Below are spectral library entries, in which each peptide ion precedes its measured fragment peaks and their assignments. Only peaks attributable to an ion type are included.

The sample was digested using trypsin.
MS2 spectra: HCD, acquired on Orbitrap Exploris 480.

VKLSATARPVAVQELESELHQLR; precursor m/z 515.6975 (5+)
101.072;24 (immonium Q),102.056;19 (immonium E),110.072;8 (immonium H),175.120;14 (y1),
197.129;8 (int. PV),215.141;13 (int. EL-CO),228.172;24 (b2),243.136;11 (int. EL),
288.205;12 (y2),333.707;8 (y5++),341.257;8 (b3),416.265;23 (y3),
441.746;32 (y7++),462.786;7 (b9++),497.263;34 (y8-H2O++),506.264;37 (y8++),
512.320;17 (b10++),547.840;100 (b11++),553.324;34 (y4),562.808;42 (y9++),
597.375;43 (b12++),618.328;19 (y10-H2O++),627.328;35 (y10++),661.407;15 (b13++),
666.407;19 (y5),682.349;9 (y11-H2O++),682.848;33 (y11-NH3++),691.361;10 (y11++),
725.923;13 (b14++),795.447;10 (y6),882.490;23 (y7),1011.535;17 (y8)
Certainty: near certain, 99%

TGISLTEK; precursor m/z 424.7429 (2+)
102.056;8 (immonium E),129.103;10 (y1-H2O),131.082;21 (a2),143.118;15 (int. GI-CO),
147.114;14 (y1),159.077;25 (b2),171.114;5 (int. GI),173.129;4 (int. IS-CO),
201.125;8 (int. IS),258.147;6 (y2-H2O),272.165;5 (b3),276.158;8 (y2),
284.163;5 (int. SLT-H2O),302.171;4 (int. SLT),341.183;3 (b4-H2O),345.709;4 (y6++),
359.197;4 (b4),377.205;23 (y3),415.736;4 (precursor-H2O++),490.291;11 (y4),
577.323;100 (y5),690.410;33 (y6),729.418;5 (y7-H2O),747.428;56 (y7)
Certainty: near certain, 99%

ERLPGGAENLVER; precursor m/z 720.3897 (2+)
102.056;8 (a1),175.120;45 (y1),269.126;33 (b2-NH3),286.154;23 (b2),
287.137;6 (y2-NH3),371.243;7 (a3),382.212;9 (b3-NH3),399.238;15 (b3),
519.278;7 (b10++),521.273;37 (y10++),577.819;8 (y11++),630.360;18 (y5),
655.866;74 (y12++),711.381;100 (precursor-H2O++),810.417;13 (b8),887.454;8 (y8),
924.465;15 (b9),944.477;7 (y9),1037.547;15 (b10),1041.531;58 (y10),
1136.596;13 (b11),1154.624;29 (y11),1265.670;28 (b12)
Certainty: near certain, 99%

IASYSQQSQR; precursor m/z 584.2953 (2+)
136.076;11 (immonium Y),157.135;42 (a2),159.078;4 (int. AS),175.120;8 (y1),
185.130;45 (b2),223.109;25 (int. SY-CO),251.104;10 (int. SY),254.151;7 (b3-H2O),
272.162;15 (b3),303.180;2 (y2),338.135;2 (int. SYS),367.185;4 (y6++),
390.213;16 (y3),448.716;6 (y7++),483.228;12 (y8-H2O++),501.244;4 (y4-NH3),
518.270;19 (y4),518.746;5 (y9-H2O++),575.291;5 (precursor-H2O++),646.331;24 (y5),
716.333;7 (y6-NH3),733.363;79 (y6),879.404;3 (y7-NH3),896.427;30 (y7),
965.457;3 (y8-H2O),966.436;7 (y8-NH3),983.460;100 (y8),1036.487;4 (y9-H2O),
1054.500;47 (y9)
Certainty: near certain, 99%